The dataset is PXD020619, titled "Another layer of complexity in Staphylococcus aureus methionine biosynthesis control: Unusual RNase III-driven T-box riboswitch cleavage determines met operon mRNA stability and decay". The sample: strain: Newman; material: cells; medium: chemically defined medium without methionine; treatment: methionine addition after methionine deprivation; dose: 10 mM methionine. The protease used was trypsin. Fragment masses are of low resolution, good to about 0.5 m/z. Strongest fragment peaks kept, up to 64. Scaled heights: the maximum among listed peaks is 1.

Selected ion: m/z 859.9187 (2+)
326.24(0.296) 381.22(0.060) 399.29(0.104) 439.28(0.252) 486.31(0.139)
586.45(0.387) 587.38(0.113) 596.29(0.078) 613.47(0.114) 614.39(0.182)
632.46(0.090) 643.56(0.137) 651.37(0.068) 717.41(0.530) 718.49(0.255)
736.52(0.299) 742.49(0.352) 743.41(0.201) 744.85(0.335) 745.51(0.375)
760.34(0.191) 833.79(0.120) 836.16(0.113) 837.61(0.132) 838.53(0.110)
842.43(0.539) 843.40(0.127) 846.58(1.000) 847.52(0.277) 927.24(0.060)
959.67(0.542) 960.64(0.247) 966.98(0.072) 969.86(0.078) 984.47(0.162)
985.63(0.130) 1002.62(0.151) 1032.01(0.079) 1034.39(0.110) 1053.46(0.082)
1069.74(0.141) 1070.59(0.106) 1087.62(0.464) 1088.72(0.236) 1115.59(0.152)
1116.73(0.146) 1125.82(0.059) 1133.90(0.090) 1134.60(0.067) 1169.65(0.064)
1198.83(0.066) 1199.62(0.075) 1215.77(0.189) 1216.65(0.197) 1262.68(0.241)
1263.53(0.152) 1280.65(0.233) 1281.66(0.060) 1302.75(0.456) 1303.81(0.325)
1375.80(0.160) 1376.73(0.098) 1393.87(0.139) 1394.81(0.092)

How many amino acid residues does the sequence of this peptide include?
14 amino acid residues.

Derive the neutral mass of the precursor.
1717.823 Da, the result of (m/z minus 1.00728) times 2.

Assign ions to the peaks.
y3 326.24
b3-H2O 399.29
y4 439.28
b4-H2O 486.31
y5 586.45
y5+i 587.38
b5-H2O 614.39
b5 632.46
y6 717.41
y6+i 718.49
b6-H2O 742.49
y12^2 744.85
b6 760.34
y7 846.58
y7+i 847.52
y8 959.67
y8+i 960.64
b8-H2O 984.47
b8-H2O+i 985.63
b8 1002.62
y9-H2O 1069.74
y9-H2O+i 1070.59
y9 1087.62
y9+i 1088.72
b9-H2O 1115.59
y10-NH3 1198.83
y10 1215.77
b10-H2O 1262.68
b10-H2O+i 1263.53
b10 1280.65
b10+i 1281.66
y11 1302.75
y11+i 1303.81
b11-H2O 1375.80
b11 1393.87
b11+i 1394.81

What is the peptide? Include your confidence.
ETWSQQIEMFLGNK[Label:13C(6)15N(2)]
Chance of being right: 0.99
Lower-ranked matches: nothing close